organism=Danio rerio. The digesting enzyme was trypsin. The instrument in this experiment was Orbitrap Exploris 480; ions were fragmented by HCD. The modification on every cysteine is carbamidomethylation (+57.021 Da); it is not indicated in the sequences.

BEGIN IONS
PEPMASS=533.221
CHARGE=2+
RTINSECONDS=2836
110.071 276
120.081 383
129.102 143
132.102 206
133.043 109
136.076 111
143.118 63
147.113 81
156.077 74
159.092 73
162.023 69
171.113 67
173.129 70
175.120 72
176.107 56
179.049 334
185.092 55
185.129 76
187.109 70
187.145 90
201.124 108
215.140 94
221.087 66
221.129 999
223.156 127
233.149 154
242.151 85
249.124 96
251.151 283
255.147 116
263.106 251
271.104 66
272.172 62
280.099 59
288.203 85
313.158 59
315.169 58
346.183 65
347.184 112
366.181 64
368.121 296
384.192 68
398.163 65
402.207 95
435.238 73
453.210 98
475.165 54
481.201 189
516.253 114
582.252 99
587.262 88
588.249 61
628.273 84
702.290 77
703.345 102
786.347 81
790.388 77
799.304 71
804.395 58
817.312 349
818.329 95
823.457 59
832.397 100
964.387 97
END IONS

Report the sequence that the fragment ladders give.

The precursor at m/z 533.221 with charge 2+ has a neutral mass of 1064.427 Da.

Beginning at water plus a proton (19.018), read the y ions from the C-terminus:
y1 179.049: +160.031 = C(+57.02)
y2 280.099: +101.050 = T
y 587.262: +307.163 = a gap, not read here
y 702.290: +115.028 = D
y 817.312: +115.022 = D
y 964.387: +147.075 = F
Remaining mass between the last y ion and MH+: 101.05 = T

With a proton (1.007) as the starting point, the b ladder from the N-terminus reads:
b2 249.124: +248.117 = a gap (could be F + T, in either order)
b 786.347: +537.223 = a gap, not read here
The gap from the last b ion to the whole peptide (MH+, less water) is 261.08, which corresponds to a gap (could be C(+57.02) + T, or M(+15.99) + N, in either order)

Putting the steps together: TFDD[307.163]TC. This is not a full sequence.

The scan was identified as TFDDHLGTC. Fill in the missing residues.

HLG weighs 307.164, for the gap of 307.163.
Its calculated mass is 1064.423 Da, and the precursor gives 1064.427.

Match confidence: high
Annotation:
- y1+, 179.049
- y2+, 280.099
- y5+, 587.262
- y6+, 702.290
- y7+, 817.312
- y8+, 964.387
- b2+, 249.124
- b7+, 786.347
- y7-H2O+, 799.304
- a2+, 221.129
- int DHL, 366.181
- int DDH, 368.121
- immonium H, 110.071
- immonium F, 120.081
- immonium C(cam), 133.043